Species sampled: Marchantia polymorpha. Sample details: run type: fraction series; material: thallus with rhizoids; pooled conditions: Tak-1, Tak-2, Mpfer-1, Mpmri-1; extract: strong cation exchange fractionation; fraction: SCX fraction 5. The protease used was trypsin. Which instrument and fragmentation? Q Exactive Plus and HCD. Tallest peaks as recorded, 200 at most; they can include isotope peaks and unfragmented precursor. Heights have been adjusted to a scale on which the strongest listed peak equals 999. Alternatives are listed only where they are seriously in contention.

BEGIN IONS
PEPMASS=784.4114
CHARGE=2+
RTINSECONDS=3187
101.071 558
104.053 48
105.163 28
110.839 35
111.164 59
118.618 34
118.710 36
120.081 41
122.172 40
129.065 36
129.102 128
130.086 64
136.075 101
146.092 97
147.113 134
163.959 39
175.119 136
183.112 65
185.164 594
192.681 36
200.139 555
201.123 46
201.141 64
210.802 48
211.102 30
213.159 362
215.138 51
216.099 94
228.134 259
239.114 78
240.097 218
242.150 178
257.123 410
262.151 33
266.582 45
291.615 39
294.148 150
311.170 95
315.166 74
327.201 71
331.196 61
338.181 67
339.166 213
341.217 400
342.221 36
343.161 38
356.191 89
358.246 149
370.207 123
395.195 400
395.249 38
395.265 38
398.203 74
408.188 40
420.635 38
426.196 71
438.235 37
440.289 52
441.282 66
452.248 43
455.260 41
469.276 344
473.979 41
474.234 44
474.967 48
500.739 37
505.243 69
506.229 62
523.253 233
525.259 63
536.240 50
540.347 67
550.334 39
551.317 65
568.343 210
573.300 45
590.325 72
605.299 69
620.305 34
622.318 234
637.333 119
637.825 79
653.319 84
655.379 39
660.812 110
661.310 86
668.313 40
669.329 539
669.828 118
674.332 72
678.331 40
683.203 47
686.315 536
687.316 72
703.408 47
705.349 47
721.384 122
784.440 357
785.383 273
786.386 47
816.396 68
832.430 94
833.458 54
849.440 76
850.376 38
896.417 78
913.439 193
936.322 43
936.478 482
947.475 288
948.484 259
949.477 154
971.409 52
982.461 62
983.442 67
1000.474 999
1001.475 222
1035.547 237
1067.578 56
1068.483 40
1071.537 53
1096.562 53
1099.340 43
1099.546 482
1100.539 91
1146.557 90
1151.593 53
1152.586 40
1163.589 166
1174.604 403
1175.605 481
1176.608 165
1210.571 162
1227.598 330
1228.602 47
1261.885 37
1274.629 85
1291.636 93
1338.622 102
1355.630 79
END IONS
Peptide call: VLQQVSQVYQTM[Oxidation]K (99%)
Chemical formula: C68H114N18O22S | Calculated monoisotopic mass: 1566.8076 Da | Bond coverage: 10 of 12 | Measured neutral mass: 1566.808 Da | Order not shown by the fragments: V1-L2, Q7-V8
Peak labels: 101.071 -> imm(Q) | 104.053 -> imm(M) | 129.102 -> y1-H2O | 130.086 -> y1-NH3 | 136.075 -> imm(Y) | 147.113 -> y1 | 185.164 -> a2 | 200.139 -> QV-CO internal | 201.141 -> QV-CO internal 13C | 213.159 -> b2 | 216.099 -> SQ internal | 228.134 -> QV internal | 242.150 -> LQ internal | 257.123 -> QQ internal | 294.148 -> y2 | 315.166 -> QVS internal | 331.196 -> y3-CH4SO | 341.217 -> b3 | 342.221 -> b3 13C | 356.191 -> QQV internal | 370.207 -> LQQ internal | 395.195 -> y3 | 441.282 -> a4 | 452.248 -> b4-NH3 | 469.276 -> b4 | 500.739 -> y8^2+ | 505.243 -> y4-H2O | 506.229 -> y4-NH3 | 523.253 -> y4 | 540.347 -> a5 | 550.334 -> b5-H2O | 551.317 -> b5-NH3 | 568.343 -> b5 | 605.299 -> y10-H2O^2+ | 622.318 -> y5-CH4SO | 655.379 -> b6 | 669.329 -> y11-H2O^2+ | 669.828 -> y11-H2O^2+ 13C | 678.331 -> y11^2+ | 686.315 -> y5 | 687.316 -> y5 13C | 721.384 -> y6-CH4SO | 849.440 -> y7-CH4SO | 896.417 -> y7-NH3 | 913.439 -> y7 | 936.478 -> y8-CH4SO | 982.461 -> y8-H2O | 983.442 -> y8-NH3 | 1000.474 -> y8 | 1001.475 -> y8 13C | 1035.547 -> y9-CH4SO | 1099.546 -> y9 | 1210.571 -> y10-NH3 | 1227.598 -> y10 | 1228.602 -> y10 13C | 1338.622 -> y11-NH3